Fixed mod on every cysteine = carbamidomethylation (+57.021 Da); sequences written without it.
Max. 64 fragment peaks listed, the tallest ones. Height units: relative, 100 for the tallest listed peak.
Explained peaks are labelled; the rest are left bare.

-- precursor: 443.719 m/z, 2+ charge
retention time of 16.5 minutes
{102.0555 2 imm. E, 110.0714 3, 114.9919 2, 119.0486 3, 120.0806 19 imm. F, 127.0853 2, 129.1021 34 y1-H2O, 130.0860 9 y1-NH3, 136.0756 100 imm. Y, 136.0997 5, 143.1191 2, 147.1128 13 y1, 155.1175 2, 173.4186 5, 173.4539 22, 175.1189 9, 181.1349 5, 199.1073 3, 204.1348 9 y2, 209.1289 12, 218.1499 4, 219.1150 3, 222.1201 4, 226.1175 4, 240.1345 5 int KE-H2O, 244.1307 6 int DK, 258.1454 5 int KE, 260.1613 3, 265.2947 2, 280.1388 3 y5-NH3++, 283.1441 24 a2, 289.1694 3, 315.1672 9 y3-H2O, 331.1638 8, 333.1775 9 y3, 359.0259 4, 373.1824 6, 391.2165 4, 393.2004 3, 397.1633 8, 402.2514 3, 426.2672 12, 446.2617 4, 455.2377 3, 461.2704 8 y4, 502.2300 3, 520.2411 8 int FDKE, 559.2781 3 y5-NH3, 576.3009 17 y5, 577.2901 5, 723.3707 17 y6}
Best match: YFDKEGK
ID confidence: almost certain, 99%
Modifications: none | Calculated mass: 885.4232 Da | Protein match: MORN repeat protein (HMPREF0397_0213, D5RAH8) | Organism: Fusobacterium nucleatum | Order not fixed by the main ion series: none

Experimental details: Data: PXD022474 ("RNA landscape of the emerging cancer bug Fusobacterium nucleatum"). Sample species: Fusobacterium nucleatum subsp. nucleatum ATCC 23726. Recorded for this sample: strain: ATCC 23726. Digested with trypsin. Precursors were fragmented using HCD; instrument: Orbitrap Fusion.